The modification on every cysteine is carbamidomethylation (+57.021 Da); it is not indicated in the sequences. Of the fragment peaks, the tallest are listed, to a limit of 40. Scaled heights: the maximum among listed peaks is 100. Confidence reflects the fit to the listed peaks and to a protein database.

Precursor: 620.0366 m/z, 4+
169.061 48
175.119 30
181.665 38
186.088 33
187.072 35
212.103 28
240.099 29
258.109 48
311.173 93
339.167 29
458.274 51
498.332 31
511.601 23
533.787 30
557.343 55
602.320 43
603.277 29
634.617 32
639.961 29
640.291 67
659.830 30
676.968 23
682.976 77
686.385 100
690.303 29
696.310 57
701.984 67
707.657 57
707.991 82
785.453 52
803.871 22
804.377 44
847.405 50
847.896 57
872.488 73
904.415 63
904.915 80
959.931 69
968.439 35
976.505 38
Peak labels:
| m/z | ion |
|---|---|
| 175.119 | y1 |
| 458.274 | y4 |
| 557.343 | y5 |
| 686.385 | y6 |
| 785.453 | y7 |
| 872.488 | y8 |
| 533.787 | y10^2 |
| 659.830 | y12^2 |
| 803.871 | y14^2 |
| 904.415 | y16^2 |
| 603.277 | y16^3 |
| 968.439 | y17^2 |
| 707.657 | y19^3 |
| 187.072 | b2 |
| 258.109 | b3 |
| 959.931 | y17-NH3^2 |
| 169.061 | b2-H2O |
| 240.099 | b3-H2O |
| 339.167 | b4-H2O |
| 186.088 | internal-GQ |
| 707.991 | y19^3 13C |
| 904.915 | y16^2 13C |
Best hit: EGAVGQQNSCQHDGHSVEVSPVR
Reliability: 0.99
Close rivals: none
Modified residues: only the fixed ones
Calculated mass: 2476.1149 Da
Share of listed intensity explained: 57%
Source protein: Sensor histidine kinase PdtaS (pdtaS, P9WGL5)
Protein positions: 95-117
Taxon: Mycobacterium tuberculosis
Observed mass: 2476.117 Da
Residues whose order the peaks leave open: E1-G2, G5-Q6, N8-S9, C10-Q11, H12-D13, G14-H15, S20-V22

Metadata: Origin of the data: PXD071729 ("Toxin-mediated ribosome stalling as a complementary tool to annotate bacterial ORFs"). Sampled organism(s): Mycobacterium tuberculosis H37Rv. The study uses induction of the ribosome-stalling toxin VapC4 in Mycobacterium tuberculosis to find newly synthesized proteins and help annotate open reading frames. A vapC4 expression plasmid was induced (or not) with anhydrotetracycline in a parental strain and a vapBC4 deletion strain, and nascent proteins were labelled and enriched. Enzymatic digestion was performed using trypsin. Instrument of acquisition: Orbitrap Eclipse.